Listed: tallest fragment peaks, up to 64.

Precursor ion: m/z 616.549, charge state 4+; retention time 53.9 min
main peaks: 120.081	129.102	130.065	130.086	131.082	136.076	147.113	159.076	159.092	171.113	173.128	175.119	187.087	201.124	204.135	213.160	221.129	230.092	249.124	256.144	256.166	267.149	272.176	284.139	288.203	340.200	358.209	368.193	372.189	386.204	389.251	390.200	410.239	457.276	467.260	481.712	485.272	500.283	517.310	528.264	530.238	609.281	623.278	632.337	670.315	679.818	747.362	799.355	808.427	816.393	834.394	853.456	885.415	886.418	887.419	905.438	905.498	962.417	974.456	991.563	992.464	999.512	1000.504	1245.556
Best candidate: TFFHHEYPWILSASDDQTIR (99%)
Modified residues: none
Monoisotopic mass: 2462.1655 Da
Explained intensity: 60%
Bond coverage: 16 of 19
Organism: Homo sapiens
Neutral mass: 2462.167 Da
Residues whose order the peaks leave open: T1-F2, F3-H5
Annotation: 120.081: Imm-F; 131.082: int. SA-CO; 136.076: Imm-Y; 159.076: int. SA; 159.092: Imm-W; 173.128: int. LS-CO; 175.119: y_1; 201.124: int. LS; 221.129: a_2; 249.124: b_2; 256.144: int. PW-CO; 284.139: int. PW; 288.203: y_2; 368.193: a_3; 389.251: y_3; 481.712: b_7++; 500.283: y_4-NH3; 517.310: y_4; 530.238: b_8++; 623.278: b_9++; 632.337: y_5; 670.315: b_5; 679.818: b_10++; 747.362: y_6; 799.355: b_6; 816.393: y_7-H2O; 834.394: y_7; 887.419: y_8-H2O; 905.438: y_8; 962.417: b_7; 974.456: y_9-H2O; 992.464: y_9; 1245.556: b_9

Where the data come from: The sample analysed here came from Homo sapiens. Recorded for this sample: clinical group: histologically normal; time: adult; material: monocytes; extract: basic reversed-phase peptide fractionation; method: basic reversed-phase fractionation, LTQ Orbitrap Elite; fraction: 02. Ions fragmented via HCD.